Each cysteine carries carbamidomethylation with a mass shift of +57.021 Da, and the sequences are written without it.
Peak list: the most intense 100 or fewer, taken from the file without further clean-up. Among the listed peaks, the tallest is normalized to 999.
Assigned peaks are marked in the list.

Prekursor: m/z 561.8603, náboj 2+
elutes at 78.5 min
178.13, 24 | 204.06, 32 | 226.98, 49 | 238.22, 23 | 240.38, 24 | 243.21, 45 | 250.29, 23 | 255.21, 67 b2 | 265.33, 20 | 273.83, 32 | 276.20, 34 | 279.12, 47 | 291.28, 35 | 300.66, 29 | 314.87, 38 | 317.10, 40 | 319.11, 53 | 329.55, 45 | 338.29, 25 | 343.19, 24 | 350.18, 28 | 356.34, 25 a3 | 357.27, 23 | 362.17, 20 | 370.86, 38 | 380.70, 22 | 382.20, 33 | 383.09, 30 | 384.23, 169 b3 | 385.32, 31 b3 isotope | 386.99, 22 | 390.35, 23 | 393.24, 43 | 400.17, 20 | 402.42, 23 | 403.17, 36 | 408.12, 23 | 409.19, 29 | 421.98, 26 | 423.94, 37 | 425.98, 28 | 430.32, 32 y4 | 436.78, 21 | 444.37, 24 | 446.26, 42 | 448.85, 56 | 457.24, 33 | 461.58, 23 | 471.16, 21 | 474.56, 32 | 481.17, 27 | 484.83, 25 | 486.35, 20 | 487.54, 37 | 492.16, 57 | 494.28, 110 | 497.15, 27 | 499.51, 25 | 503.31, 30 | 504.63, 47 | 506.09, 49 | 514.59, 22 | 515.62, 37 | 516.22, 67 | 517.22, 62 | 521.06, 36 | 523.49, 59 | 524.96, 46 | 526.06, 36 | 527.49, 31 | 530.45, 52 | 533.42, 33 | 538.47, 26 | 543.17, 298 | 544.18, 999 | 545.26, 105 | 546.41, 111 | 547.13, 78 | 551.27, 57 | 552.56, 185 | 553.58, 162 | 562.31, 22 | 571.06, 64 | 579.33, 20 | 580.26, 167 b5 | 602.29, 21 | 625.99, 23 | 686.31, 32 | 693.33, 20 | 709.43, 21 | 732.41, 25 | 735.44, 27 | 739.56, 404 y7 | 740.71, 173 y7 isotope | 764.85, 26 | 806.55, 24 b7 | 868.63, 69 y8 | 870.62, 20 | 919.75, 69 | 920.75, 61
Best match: (+27.99)-LLEPVLLLGK
Confidence: very likely, 90%
Matched intensity: 19%; Bonds covered: 5 of 9; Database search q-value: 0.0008; Species: Homo sapiens; Order taken from the database: L1-L2, P4-V5, L8-K10

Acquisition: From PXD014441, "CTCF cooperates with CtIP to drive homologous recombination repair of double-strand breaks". Sample origin: Homo sapiens. The study asks how CTCF promotes homologous recombination repair of DNA double-strand breaks through DNA end resection. SFB-tagged CTCF was tandem affinity-purified from 293T cells with or without gamma-irradiation, and the co-purified interactome was identified by LC-MS/MS. Digestion protease: trypsin. Spectra were acquired by CID fragmentation; the instrument was Orbitrap Fusion Lumos. Fragment masses are of low resolution, good to about 0.5 m/z.